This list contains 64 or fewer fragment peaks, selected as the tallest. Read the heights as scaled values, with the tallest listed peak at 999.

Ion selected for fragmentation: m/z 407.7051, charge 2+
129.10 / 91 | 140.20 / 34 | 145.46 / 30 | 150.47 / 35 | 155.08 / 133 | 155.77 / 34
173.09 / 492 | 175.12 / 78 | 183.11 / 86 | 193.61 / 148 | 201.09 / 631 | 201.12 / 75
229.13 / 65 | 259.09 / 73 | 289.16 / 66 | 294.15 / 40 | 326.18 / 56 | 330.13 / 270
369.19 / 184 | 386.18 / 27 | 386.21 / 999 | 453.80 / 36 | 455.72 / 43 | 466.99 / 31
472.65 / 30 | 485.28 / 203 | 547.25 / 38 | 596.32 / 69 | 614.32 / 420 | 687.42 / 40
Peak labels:
y1 +R 175.12
y3 +GG 289.16
y4 +P 386.21
y4^2 193.61
y5 +V 485.28
y6 +E 614.32
b2 +AE 201.09
b3 +E 330.13
y4-17 369.19
y6-18 596.32
a2 173.09
internal PG 155.08
internal EE 259.09
Potential peptides:
  AEEVPGGR [0.99]
Modified residues: none
Cleavages seen: 5 of 7
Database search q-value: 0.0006
Species: Marchantia polymorpha
Observed mass: 813.396 Da
Stretches of unproven order: A1-E2

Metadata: Sample organism: Marchantia polymorpha. Digestion protease: trypsin. The spectra come from Orbitrap Exploris 480, and fragmentation was by HCD.